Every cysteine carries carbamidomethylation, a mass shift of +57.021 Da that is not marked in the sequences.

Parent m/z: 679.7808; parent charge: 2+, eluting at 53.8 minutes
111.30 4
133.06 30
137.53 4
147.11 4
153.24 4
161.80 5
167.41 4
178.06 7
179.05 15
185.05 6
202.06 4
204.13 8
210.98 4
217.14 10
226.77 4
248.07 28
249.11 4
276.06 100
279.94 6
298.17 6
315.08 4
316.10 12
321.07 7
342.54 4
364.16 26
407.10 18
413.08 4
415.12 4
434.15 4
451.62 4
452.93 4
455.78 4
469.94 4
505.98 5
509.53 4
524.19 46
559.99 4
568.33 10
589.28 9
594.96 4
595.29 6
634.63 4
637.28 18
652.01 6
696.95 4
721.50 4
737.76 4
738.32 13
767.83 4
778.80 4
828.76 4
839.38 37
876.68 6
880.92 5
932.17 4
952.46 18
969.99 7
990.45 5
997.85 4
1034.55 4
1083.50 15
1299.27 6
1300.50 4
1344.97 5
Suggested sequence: N[Deamidated]CMLTTICCGK 0.99
PTMs: deamidation on N1 | Elemental formula: C52H91N15O19S4 | Share of listed intensity explained: 54% | From protein: Rhodopsin (RHO, P08100) | Taxon: Homo sapiens | Neutral mass: 1357.547 Da
Marked peaks:
111.30 4 none
133.06 30 none
137.53 4 none
147.11 4 y1
153.24 4 none
161.80 5 none
167.41 4 none
178.06 7 none
179.05 15 none
185.05 6 none
202.06 4 none
204.13 8 y2
210.98 4 none
217.14 10 none
226.77 4 none
248.07 28 a2
249.11 4 none
276.06 100 b2
279.94 6 none
298.17 6 none
315.08 4 none
316.10 12 none
321.07 7 internal CC
342.54 4 none
364.16 26 y3
407.10 18 b3
413.08 4 none
415.12 4 none
434.15 4 internal ICC
451.62 4 none
452.93 4 none
455.78 4 none
469.94 4 none
505.98 5 none
509.53 4 none
524.19 46 y4
559.99 4 none
568.33 10 none
589.28 9 none
594.96 4 none
595.29 6 none
634.63 4 none
637.28 18 y5
652.01 6 none
696.95 4 none
721.50 4 none
737.76 4 none
738.32 13 y6
767.83 4 none
778.80 4 none
828.76 4 none
839.38 37 y7
876.68 6 none
880.92 5 none
932.17 4 none
952.46 18 y8
969.99 7 none
990.45 5 none
997.85 4 none
1034.55 4 none
1083.50 15 y9
1299.27 6 none
1300.50 4 none
1344.97 5 none

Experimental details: Sample organism: Homo sapiens. Sample conditions: clinical group: histologically normal; time: adult; material: retina; extract: basic reversed-phase peptide fractionation; method: basic reversed-phase fractionation, LTQ Orbitrap Elite; fraction: 08. The peptides result from digestion with trypsin. Method used for fragmentation: HCD.